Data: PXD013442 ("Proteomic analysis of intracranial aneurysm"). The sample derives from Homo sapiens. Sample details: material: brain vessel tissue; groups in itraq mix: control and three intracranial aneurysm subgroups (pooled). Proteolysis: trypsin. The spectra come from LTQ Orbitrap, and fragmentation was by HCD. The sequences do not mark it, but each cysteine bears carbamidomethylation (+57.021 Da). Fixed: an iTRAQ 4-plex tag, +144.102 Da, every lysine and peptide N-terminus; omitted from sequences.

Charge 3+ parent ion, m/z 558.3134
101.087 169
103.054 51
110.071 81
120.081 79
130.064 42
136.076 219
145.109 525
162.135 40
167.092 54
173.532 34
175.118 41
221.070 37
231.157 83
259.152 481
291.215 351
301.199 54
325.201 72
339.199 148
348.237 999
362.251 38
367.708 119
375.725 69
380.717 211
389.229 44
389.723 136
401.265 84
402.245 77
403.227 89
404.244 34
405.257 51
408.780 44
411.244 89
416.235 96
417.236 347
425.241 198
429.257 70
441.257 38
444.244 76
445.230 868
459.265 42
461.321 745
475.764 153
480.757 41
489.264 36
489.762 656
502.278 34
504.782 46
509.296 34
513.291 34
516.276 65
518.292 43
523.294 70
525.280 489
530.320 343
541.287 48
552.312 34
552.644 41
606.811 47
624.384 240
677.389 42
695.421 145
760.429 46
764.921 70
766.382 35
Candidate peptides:
1. MKETAEAYLGK, almost certain, 99%
Elemental formula: C66[13C]9H125N16[15N]3O21S | Monoisotopic mass: 1671.9231 Da | Error: -2.8 ppm | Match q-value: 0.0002 | Organism: Homo sapiens | Measured neutral mass: 1671.918 Da | Stretches of unproven order: M1-E3
Peak identities:
- 348.237: y2
- 461.321: y3
- 489.762: b6 2+
- 145.109: cleaved tag
- 525.280: b7 2+
- 291.215: y1
- 624.384: y4
- 136.076: imm Y
- 380.717: b4-H2O 2+
- 425.241: b5 2+
- 339.199: b3 2+
- 695.421: y5
- 389.723: b4 2+
- 416.235: b5-H2O 2+
- 402.245: int KE
- 516.276: b7-H2O 2+
- 606.811: b8 2+
- 760.429: b4-H2O
- 677.389: b3
- 552.644: prec-NH3 3+
- 480.757: b6-H2O 2+
- 552.312: prec-H2O 3+